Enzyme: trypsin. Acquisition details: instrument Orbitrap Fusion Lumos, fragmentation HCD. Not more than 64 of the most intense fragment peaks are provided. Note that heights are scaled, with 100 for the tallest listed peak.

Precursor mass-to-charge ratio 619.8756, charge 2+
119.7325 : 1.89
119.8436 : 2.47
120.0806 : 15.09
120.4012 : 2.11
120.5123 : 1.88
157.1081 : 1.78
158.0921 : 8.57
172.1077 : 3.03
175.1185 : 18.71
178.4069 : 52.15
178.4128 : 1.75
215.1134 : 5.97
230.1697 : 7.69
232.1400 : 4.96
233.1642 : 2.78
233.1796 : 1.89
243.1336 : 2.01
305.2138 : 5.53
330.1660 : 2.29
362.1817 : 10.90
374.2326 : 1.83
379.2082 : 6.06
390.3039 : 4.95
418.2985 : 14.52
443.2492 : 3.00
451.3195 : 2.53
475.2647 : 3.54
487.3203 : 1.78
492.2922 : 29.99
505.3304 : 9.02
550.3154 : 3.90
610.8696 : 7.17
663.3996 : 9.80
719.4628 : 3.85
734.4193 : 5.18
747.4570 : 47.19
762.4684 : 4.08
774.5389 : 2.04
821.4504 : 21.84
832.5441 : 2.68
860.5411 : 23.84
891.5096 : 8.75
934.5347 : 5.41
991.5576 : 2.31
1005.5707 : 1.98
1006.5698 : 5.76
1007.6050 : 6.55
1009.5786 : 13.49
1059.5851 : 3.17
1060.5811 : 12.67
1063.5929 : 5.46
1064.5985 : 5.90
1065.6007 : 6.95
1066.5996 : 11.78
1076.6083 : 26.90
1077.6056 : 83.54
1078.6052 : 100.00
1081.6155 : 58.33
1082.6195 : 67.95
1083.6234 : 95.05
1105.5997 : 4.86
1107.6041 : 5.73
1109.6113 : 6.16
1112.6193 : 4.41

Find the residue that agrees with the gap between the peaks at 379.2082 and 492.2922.
Gap 113.0840: leucine or isoleucine (L/I), residue mass 113.0841.

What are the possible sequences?
(+304.21)-LSLELFGR
P(correct): 99%

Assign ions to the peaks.
175.1185 is y1+, 232.1400 is y2+, 379.2082 is y3+, 492.2922 is y4+, 734.4193 is y6+, 821.4504 is y7+, 418.2985 is b1+, 505.3304 is b2+, 747.4570 is b4+, 860.5411 is b5+, 1007.6050 is b6+, 157.1081 is y1-H2O+, 158.0921 is y1-NH3+, 215.1134 is y2-NH3+, 362.1817 is y3-NH3+, 475.2647 is y4-NH3+, 487.3203 is b2-H2O+, 390.3039 is a1+, 719.4628 is a4+, 832.5441 is a5+, 610.8696 is parent-H2O++, 330.1660 is int(SLE), 443.2492 is int(SLEL), 120.0806 is Imm-F, 305.2138 is whole tag

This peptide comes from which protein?
E3 ubiquitin-protein ligase UBR5 (UBR5, O95071), residues 2191 to 2198.